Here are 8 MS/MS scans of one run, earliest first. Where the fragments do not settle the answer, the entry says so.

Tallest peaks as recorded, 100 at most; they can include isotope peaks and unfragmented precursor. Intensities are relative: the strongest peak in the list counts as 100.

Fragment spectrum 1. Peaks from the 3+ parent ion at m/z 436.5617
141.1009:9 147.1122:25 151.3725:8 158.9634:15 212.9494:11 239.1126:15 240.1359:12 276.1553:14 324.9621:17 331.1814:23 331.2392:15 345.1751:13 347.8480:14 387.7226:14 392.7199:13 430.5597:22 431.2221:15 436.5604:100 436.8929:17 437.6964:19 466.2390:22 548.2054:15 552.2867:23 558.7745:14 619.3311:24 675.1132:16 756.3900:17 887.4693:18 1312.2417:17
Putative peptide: HTQK(+57.02)HLETEK - moderate
Precursor neutral mass: 1306.663 Da
Peak labels: y1 147.1122; y2 276.1553; y5 619.3311; y6 756.3900; b2 239.1126; b4 552.2867; b5^2 345.1751; b7^2 466.2390; p-18^3 430.5597; p^3 436.5604; p^3 isotope 436.8929

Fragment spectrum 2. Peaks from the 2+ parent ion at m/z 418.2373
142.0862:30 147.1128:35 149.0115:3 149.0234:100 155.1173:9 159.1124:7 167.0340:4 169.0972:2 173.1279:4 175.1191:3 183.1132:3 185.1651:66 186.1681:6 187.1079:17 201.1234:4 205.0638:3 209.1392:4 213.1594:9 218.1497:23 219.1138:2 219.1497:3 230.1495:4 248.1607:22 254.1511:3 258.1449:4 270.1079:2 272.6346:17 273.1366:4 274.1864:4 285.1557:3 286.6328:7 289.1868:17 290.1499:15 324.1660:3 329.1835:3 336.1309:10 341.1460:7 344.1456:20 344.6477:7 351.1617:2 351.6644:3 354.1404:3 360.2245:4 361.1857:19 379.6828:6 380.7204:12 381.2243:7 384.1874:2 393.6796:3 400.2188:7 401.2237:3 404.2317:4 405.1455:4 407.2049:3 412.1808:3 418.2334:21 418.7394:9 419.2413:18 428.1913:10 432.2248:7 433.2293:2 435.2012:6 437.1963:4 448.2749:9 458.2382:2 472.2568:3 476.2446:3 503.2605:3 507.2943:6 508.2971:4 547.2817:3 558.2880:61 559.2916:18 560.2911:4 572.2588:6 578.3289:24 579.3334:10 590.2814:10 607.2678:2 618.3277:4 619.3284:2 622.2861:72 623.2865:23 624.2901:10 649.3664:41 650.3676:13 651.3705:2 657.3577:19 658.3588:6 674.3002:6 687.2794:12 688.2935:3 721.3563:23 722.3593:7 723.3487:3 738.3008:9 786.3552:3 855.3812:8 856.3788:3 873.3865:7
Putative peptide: K(+58.01)AAFAAAK - moderate
Precursor neutral mass: 834.460 Da
Peak labels: y1 147.1128; y2 218.1497; y3 289.1868; y4 360.2245; y5 507.2943; y5^2 254.1511; y6 578.3289; y7 649.3664; b2 258.1449; b3 329.1835; b4 476.2446; b5 547.2817; b6 618.3277; y2-17 201.1234; b4-18 458.2382; a1 159.1124; a2 230.1495; y5 isotope 508.2971; y6 isotope 579.3334; b6 isotope 619.3284; y7 isotope 650.3676; y7 2nd isotope 651.3705

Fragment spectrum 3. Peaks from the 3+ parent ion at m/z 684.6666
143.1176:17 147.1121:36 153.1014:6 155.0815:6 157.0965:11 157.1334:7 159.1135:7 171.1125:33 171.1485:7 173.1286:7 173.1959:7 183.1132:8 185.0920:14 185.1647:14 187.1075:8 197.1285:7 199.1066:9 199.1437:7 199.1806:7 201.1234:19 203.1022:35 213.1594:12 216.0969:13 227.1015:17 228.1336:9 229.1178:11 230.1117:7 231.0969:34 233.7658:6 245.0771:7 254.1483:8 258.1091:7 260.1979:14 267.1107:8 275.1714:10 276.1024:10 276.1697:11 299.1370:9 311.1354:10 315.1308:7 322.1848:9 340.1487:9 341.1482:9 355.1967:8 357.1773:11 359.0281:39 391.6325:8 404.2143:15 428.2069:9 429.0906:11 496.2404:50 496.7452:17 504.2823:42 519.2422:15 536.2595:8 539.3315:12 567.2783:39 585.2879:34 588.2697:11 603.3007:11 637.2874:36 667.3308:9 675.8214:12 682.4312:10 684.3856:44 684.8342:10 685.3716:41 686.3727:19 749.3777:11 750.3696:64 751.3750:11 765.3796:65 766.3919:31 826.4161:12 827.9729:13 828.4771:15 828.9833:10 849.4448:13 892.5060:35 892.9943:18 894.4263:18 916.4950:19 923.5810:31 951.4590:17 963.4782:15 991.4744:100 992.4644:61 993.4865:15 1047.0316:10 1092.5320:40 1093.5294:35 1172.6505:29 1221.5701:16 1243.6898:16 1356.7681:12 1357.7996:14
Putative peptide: TETATVVQETPEFVDEGAK as its M+1 isotope - very high
PTMs: none
Calculated monoisotopic mass: 2049.9742 Da
Intensity explained: 33%
Source protein: Uncharacterized protein (Bd0214, Q6MR82)
Position in protein: 121-139
Precursor neutral mass: 2050.978 Da (M+1 peak)
Peak labels: y1 147.1121; y3 275.1714; y4 404.2143; y5 519.2422; y7 765.3796; y8 894.4263; y9 991.4744; y9^2 496.2404; y10 1092.5320; y11 1221.5701; b2 231.0969; b6 603.3007; y2-17 201.1234; b6-18 585.2879; a2 203.1022; int. EGA 258.1091; int. VQE 357.1773; int. PEFVD 588.2697; y9^2 isotope 496.7452; y10 isotope 1093.5294

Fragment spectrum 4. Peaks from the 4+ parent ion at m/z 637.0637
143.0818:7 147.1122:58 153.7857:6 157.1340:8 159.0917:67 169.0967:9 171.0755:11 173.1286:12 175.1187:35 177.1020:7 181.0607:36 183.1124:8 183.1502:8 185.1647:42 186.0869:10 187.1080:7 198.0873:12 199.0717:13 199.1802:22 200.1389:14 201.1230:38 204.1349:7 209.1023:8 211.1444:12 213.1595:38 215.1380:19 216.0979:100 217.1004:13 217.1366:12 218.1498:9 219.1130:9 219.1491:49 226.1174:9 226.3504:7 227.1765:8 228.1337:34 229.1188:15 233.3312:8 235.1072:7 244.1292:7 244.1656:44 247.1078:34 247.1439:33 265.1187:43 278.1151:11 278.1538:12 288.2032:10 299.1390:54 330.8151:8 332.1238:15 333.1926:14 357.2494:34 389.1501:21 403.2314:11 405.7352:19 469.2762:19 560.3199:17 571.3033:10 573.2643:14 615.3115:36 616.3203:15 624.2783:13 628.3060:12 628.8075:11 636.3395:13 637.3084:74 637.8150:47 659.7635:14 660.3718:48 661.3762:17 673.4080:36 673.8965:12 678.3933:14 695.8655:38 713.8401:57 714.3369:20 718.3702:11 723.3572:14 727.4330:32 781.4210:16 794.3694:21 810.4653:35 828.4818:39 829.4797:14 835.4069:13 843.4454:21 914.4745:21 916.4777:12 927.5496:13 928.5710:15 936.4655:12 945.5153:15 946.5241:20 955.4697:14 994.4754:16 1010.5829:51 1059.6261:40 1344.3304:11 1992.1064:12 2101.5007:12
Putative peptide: SQYYNGGDHNGDLLSLHLNLWK as its M+1 isotope - high
PTMs: none
Calculated monoisotopic mass: 2543.2193 Da
Intensity explained: 21%
Source protein: Ion channel protein Tsx (B9G79_03140, A0A1Z3N585)
Position in protein: 109-130
Precursor neutral mass: 2544.226 Da (M+1 peak)
Peak labels: y1 147.1122; y2 333.1926; y4 560.3199; y5 673.4080; y6 810.4653; y6^2 405.7352; y8 1010.5829; y16^2 916.4777; b2 216.0979; y17-17^2 936.4655; b2-18 198.0873; b2-17 199.0717; immonium W 159.0917; b2 isotope 217.1004

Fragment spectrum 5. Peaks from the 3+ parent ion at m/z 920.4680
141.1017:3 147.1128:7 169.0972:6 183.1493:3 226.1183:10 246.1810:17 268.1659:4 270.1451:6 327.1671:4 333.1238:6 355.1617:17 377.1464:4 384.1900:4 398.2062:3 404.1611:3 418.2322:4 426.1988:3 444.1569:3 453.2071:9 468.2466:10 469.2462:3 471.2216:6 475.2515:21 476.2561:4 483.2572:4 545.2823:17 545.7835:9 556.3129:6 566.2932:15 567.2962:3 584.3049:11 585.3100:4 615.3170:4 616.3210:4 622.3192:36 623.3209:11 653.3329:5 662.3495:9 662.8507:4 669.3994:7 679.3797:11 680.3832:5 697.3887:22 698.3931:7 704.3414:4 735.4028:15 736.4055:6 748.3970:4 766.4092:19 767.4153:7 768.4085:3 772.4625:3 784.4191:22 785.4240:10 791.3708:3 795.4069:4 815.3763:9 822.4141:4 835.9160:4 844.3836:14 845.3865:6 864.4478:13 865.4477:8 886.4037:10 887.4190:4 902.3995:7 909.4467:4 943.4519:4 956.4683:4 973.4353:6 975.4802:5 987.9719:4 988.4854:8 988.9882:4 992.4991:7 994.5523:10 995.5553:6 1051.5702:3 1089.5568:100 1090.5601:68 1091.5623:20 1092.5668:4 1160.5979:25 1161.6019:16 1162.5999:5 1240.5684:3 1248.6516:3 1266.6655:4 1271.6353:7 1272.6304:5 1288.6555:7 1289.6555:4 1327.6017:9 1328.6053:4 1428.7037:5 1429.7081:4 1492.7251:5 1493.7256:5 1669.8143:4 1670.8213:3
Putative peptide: PATGGSLLSPLGSQGM(+15.99)QAPQEIFGGDVK as its M+1 isotope - high
PTMs: oxidation on M16
Calculated monoisotopic mass: 2757.3643 Da
Intensity explained: 83%
Precursor neutral mass: 2758.382 Da (M+1 peak)
Peak labels: y1 147.1128; y2 246.1810; y4 418.2322; y5 475.2515; y6 622.3192; y7 735.4028; y8 864.4478; y9 992.4991; y10 1089.5568; y10^2 545.2823; y11 1160.5979; y12 1288.6555; y14 1492.7251; y19^2 987.9719; b2 169.0972; b3 270.1451; b4 327.1671; b5 384.1900; b6 471.2216; b7 584.3049; b8 697.3887; b9 784.4191; b11 994.5523; b12 1051.5702; b14 1266.6655; b18 1669.8143; y9-17 975.4802; y12-17 1271.6353; y14-64 1428.7037; b6-18 453.2071; b7-18 566.2932; b8-18 679.3797; b9-18 766.4092; b14-18 1248.6516; a2 141.1017; a7 556.3129; int. PQ 226.1183; int. PLG 268.1659; int. QGM(+15.99) 333.1238; int. PQE 355.1617; int. FGGD 377.1464; int. GM(+15.99)QA 404.1611; int. APQE 426.1988; int. PQEI 468.2466; int. PLGSQ 483.2572; int. PQEIF 615.3170; int. PQEI isotope 469.2462; y5 isotope 476.2561; y10^2 isotope 545.7835; b7-18 isotope 567.2962; b7 isotope 585.3100; int. PQEIF isotope 616.3210; y6 isotope 623.3209; b8-18 isotope 680.3832; b8 isotope 698.3931; y7 isotope 736.4055; b9-18 isotope 767.4153; b9 isotope 785.4240; y8 isotope 865.4477; b11 isotope 995.5553; y10 isotope 1090.5601; y10 2nd isotope 1091.5623; y10 3rd isotope 1092.5668; y11 isotope 1161.6019; y11 2nd isotope 1162.5999; y12-17 isotope 1272.6304; y12 isotope 1289.6555; y14-64 isotope 1429.7081; y14 isotope 1493.7256; b18 isotope 1670.8213

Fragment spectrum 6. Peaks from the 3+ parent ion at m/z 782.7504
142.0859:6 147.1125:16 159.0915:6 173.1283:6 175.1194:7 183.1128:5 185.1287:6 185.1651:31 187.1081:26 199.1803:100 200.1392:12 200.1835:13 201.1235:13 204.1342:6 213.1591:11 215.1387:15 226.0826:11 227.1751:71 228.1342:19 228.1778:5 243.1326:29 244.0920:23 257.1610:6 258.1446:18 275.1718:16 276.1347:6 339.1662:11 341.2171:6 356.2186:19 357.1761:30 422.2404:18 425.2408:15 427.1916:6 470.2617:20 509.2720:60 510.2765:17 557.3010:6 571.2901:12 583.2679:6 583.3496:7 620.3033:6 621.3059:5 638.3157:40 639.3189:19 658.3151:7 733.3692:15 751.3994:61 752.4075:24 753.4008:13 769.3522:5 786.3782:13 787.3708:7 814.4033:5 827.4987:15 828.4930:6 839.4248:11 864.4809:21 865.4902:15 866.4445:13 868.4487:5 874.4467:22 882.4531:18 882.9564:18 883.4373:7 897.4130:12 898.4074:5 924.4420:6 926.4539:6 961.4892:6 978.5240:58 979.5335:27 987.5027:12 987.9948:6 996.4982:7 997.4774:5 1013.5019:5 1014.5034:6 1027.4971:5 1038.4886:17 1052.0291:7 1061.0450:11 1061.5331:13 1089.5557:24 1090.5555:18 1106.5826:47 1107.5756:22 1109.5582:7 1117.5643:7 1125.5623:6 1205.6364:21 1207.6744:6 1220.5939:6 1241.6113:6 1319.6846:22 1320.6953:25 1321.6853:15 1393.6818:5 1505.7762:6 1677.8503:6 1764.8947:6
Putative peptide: ILENLSGNK(+58.01)NVQNLLESFQK - moderate
Precursor neutral mass: 2345.229 Da
Peak labels: y1 147.1125; y2 275.1718; y3 422.2404; y4 509.2720; y5 638.3157; y6 751.3994; y7 864.4809; y8 978.5240; y9 1106.5826; y10 1205.6364; y11 1319.6846; y12 1505.7762; y12^2 753.4008; y15^2 882.4531; b2 227.1751; b3 356.2186; b4 470.2617; b5 583.3496; b10^2 571.2901; y2-18 257.1610; y2-17 258.1446; y5-18 620.3033; y8-17 961.4892; y9-17 1089.5557; y17-17^2 987.5027; y18-17^2 1052.0291; b13-17^2 733.3692; a2 199.1803; int. LS-28 173.1283; int. LS-18 183.1128; int. NL-28 200.1392; int. LS 201.1235; int. LE-28 215.1387; int. EN-18 226.0826; int. NL 228.1342; int. LE 243.1326; int. EN 244.0920; int. FQ 276.1347; int. LEN-18 339.1662; int. NLL 341.2171; int. LEN 357.1761; a2 isotope 200.1835; b2 isotope 228.1778; y4 isotope 510.2765; y5 isotope 639.3189; y6 isotope 752.4075; y7 isotope 865.4902; y15^2 isotope 882.9564; y8 isotope 979.5335; y9-17 isotope 1090.5555; y11 isotope 1320.6953

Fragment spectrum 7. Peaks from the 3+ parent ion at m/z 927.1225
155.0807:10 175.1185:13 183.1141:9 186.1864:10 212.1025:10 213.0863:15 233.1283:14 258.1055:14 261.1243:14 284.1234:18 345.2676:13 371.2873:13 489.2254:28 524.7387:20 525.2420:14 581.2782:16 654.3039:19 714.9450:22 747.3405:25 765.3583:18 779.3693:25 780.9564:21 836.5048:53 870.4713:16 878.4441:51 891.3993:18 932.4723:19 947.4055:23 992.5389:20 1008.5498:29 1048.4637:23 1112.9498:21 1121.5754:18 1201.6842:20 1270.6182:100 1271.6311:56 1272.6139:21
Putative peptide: QEVFFNPDALAYLPYMTNEAFVAK as its M+1 isotope - low
Precursor neutral mass: 2778.346 Da (M+1 peak)
Peak labels: y11 1270.6182; b2 258.1055; b6 765.3583; b9 1048.4637; b6-18 747.3405; int. PDA 284.1234; y11 isotope 1271.6311

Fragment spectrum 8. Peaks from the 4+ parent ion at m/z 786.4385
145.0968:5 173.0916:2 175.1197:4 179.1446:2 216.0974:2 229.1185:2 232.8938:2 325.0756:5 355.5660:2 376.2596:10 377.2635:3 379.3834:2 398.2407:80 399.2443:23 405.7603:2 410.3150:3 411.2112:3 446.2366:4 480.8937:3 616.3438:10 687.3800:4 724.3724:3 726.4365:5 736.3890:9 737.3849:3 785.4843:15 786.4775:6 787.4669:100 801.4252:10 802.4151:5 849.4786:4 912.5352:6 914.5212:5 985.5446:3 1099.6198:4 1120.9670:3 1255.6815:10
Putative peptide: KIEEIISVIDDIAFQTNLLALNAAVEAAR as its M+2 isotope - high
PTMs: none
Calculated monoisotopic mass: 3139.7129 Da
Intensity explained: 17%
Precursor neutral mass: 3141.725 Da (M+2 peak)
Peak labels: y1 175.1197; y4 446.2366; y6 616.3438; y7 687.3800; y8 801.4252; y10 985.5446; b6 726.4365; b8 912.5352; b11 1255.6815; int. TN 216.0974; int. ID 229.1185

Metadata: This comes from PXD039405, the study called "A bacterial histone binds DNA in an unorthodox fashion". The sample: organism: Bdellovibrio bacteriovorus; material: cells; extract: whole cell extract; method: Q Exactive, HCD, 120 min gradient. Digestion was done with trypsin. Precursor fragmentation: HCD.